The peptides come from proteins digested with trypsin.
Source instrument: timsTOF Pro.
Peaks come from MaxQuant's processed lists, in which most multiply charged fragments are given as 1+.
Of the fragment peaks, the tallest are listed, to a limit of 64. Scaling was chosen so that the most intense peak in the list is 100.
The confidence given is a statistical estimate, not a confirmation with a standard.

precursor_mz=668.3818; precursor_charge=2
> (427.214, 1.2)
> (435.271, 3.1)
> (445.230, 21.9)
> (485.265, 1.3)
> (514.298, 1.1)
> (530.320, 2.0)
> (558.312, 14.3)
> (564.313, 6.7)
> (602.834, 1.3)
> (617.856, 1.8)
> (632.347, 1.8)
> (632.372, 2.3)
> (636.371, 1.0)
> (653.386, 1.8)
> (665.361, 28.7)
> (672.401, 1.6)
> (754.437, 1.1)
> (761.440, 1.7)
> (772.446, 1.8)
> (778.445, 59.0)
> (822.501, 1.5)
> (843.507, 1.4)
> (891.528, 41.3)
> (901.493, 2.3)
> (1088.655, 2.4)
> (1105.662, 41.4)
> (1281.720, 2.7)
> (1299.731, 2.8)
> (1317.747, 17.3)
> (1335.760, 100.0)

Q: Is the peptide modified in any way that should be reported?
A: Yes, this peptide has hydroxyisobutyrylation on K3.

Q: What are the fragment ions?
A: y3 = 435.27; y4 = 564.31; y5 = 665.36; y6 = 778.45; y7 = 891.53; y8 = 1105.66; y9++ = 617.86; b3 = 445.23; b4 = 558.31; b6 = 772.45; b7 = 901.49; b3-H2O = 427.21; b5-H2O = 653.39; b6-H2O = 754.44; a4 = 530.32; prec = 1335.76

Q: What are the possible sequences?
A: {"TEK[hydroxyisobutyryl]ILTEFLR": "90%"}

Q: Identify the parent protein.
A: Protein Niban 2 (Niban2, Q8R1F1), residues 21 to 30.